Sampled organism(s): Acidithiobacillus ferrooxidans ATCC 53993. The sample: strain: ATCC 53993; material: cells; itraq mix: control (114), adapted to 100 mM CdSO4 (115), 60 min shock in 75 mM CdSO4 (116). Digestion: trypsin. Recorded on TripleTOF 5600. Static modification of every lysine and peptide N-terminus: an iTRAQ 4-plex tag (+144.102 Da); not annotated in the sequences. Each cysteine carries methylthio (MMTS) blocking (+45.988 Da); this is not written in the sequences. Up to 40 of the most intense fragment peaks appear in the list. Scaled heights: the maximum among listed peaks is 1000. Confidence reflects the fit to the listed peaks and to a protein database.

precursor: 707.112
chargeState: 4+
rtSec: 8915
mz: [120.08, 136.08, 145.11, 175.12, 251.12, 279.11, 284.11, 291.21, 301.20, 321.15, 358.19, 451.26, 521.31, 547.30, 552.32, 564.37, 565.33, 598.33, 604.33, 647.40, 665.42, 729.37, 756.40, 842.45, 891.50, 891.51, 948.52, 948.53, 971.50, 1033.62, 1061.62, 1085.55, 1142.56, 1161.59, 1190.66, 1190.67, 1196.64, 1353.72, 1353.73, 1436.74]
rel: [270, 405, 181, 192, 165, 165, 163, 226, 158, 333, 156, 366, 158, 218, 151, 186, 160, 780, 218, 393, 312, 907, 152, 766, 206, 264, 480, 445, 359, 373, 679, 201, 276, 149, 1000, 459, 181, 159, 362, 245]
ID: FKTPEGLEYTGTAGNELMFIYR - 99%
Modifications: only the fixed ones
Molecular formula: C124[13C]6H197N29[15N]2O37S
Calculated monoisotopic mass: 2824.4349 Da
Intensity explained: 71%
Source protein: Major outer membrane protein 40 (omp40, Q9Z4J5)
Order not fixed by the main ion series: F1-K2, P4-E5, T10-G11, T12-A13, I20-Y21
Ion assignments:
* 120.08 = imm. F
* 136.08 = imm. Y
* 145.11 = whole tag
* 175.12 = y1
* 251.12 = internal-MF-CO
* 279.11 = internal-MF
* 321.15 = y2-NH3
* 451.26 = y3
* 564.37 = b2
* 598.33 = y4
* 647.40 = b3-H2O
* 665.42 = b3
* 729.37 = y5
* 756.40 = b11²⁺
* 842.45 = y6
* 891.51 = b5
* 948.53 = b6
* 971.50 = y7
* 1033.62 = a7
* 1061.62 = b7
* 1085.55 = y8
* 1142.56 = y9
* 1190.67 = b8
* 1353.73 = b9
* 1436.74 = b10-H2O